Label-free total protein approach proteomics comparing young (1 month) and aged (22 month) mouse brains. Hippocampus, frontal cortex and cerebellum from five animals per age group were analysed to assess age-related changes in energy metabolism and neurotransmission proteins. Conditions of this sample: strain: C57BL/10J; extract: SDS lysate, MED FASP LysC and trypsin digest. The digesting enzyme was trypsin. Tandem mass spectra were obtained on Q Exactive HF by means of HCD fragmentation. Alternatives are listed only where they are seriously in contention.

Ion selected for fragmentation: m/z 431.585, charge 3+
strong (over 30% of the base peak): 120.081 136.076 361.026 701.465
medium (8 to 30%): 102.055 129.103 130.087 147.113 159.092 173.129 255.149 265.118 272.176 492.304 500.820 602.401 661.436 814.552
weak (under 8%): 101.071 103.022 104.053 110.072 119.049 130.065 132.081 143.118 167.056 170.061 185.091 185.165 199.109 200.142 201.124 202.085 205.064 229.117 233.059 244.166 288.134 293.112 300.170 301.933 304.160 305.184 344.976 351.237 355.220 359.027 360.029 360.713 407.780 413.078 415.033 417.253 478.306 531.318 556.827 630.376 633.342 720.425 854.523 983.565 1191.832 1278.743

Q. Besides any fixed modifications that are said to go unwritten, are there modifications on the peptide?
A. None.

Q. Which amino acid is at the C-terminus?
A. K = lysine.

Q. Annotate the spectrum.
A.
| m/z | ion |
|---|---|
| 147.113 | y1 +K |
| 602.401 | y5 |
| 701.465 | y6 +V |
| 351.237 | y6^2+ |
| 814.552 | y7 +L |
| 407.780 | y7^2+ |
| 500.820 | y8^2+ +W |
| 293.112 | b2 +YE |
| 129.103 | y1-18 |
| 130.087 | y1-17 |
| 492.304 | y8-17^2+ |
| 556.827 | y9-17^2+ |
| 265.118 | a2 |
| 272.176 | int WL-28 |
| 300.170 | int WL |
| 102.055 | imm. E |
| 136.076 | imm. Y |
| 159.092 | imm. W |

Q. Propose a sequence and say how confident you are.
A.
  YEWLVSRIVK: 99%

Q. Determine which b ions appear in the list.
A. b2.

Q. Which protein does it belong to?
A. Rho GTPase-activating protein 35 (Arhgap35, Q91YM2), residues 277 to 286.

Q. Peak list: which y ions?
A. y1, y5, y6, y7 and y8.